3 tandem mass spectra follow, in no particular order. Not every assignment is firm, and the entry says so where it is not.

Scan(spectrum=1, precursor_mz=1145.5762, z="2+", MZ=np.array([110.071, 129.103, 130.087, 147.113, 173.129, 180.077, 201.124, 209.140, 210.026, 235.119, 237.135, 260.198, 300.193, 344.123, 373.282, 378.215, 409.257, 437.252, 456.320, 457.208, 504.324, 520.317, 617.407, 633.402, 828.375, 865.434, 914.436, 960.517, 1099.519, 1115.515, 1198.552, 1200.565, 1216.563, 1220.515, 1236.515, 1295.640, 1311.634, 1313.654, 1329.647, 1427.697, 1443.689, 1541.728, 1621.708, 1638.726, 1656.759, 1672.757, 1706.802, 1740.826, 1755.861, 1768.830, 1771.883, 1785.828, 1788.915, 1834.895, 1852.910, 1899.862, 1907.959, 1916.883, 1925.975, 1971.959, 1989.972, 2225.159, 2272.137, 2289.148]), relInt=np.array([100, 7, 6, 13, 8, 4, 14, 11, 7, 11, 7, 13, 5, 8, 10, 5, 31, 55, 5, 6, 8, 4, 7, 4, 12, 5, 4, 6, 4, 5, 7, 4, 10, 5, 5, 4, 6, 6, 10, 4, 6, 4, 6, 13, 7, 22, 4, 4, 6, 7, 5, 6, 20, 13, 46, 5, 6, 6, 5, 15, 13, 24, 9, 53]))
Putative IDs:
* ENTKLYLNLLEM[Oxidation]EYSGDLK isolated at M+1 | 60%
* something unlisted | 40%
Labelled peaks:
y1 +K	147.113
y2 +L	260.198
y10	1200.565
y11 +L	1313.654
y12 +N	1427.697
y1-NH3	130.087
y11-H2O	1295.640

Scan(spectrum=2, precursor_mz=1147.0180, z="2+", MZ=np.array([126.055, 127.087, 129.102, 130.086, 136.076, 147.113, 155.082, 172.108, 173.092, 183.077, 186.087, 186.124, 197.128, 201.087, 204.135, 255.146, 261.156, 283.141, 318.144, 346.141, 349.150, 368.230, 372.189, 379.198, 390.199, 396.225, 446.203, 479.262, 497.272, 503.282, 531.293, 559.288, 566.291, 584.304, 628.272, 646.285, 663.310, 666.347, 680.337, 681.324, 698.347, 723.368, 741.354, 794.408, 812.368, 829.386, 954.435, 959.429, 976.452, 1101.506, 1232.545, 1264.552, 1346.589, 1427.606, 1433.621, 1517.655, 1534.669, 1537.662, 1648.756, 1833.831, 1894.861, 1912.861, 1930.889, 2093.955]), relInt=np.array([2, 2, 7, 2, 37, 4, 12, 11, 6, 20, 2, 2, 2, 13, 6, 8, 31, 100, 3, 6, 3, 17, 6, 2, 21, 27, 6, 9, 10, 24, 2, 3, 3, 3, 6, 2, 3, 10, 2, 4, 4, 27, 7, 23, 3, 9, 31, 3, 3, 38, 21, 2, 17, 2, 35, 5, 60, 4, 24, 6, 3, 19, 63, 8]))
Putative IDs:
* [Acetyl]-SAYPGQITSNMFC[Carbamidomethyl]AGYLEGGK | 70%
* something unlisted | 30%
Labelled peaks:
y1 +K	147.113
y2 +G	204.135
y3 +G	261.156
y4 +E	390.199
y5 +L	503.282
y6 +Y	666.347
y7 +G	723.368
y8 +A	794.408
y9 +C[Carbamidomethyl]	954.435
y10 +F	1101.506
y11 +M	1232.545
y12 +N	1346.589
y13 +S	1433.621
y14 +T	1534.669
b2 +[Acetyl]-SA	201.087
b6	646.285
y1-H2O	129.102
y1-NH3	130.086
y2-H2O	186.124
y4-H2O	372.189
y14-NH3	1517.655
y18-NH3	1912.861
b2-H2O	183.077
b3-H2O	346.141
b6-H2O	628.272
b7-H2O	741.354
a2	173.092
internal-PG-CO	127.087
internal-PG	155.082
internal-GQ	186.087
internal-PGQ	283.141
internal-YPG	318.144
internal-PGQI	396.225
internal-YPGQ	446.203
internal-PGQIT	497.272
internal-PGQITS	584.304
imm. Y	136.076

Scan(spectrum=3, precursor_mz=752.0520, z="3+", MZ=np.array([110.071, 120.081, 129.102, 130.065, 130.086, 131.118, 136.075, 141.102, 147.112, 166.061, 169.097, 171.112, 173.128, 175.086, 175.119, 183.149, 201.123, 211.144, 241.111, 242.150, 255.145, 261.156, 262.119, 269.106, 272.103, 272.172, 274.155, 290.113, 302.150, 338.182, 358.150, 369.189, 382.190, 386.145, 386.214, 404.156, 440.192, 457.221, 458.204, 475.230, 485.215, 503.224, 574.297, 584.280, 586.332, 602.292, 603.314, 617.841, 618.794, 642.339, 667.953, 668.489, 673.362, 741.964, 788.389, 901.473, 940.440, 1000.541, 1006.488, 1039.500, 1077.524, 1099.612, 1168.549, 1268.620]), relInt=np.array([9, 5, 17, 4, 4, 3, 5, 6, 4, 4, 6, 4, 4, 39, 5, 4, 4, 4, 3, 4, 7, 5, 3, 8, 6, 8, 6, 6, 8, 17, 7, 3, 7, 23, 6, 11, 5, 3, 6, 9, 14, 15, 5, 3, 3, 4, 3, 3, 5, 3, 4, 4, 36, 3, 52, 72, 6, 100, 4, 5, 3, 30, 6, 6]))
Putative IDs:
* MHLYLGAAKVEVGTEVTDYR isolated at M+2 | 60%
* something unlisted | 40%
Labelled peaks:
y1 +R	175.119
y2 +Y	338.182
y8	940.440
y9 +V	1039.500
y10 +E	1168.549
b2 +MH	269.106
b3 +L	382.190
a2	241.111
imm. H	110.071
imm. Y	136.075

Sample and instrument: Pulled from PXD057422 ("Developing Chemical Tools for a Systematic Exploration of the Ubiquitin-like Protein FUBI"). The specimen is from Homo sapiens. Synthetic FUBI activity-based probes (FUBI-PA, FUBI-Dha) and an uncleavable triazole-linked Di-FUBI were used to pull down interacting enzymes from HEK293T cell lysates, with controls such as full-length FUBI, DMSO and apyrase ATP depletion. Digest: trypsin. The experiment used Orbitrap Exploris 480 as its mass spectrometer. These are deconvoluted peaks, so an ion of higher charge, the precursor included, can appear at its 1+ m/z.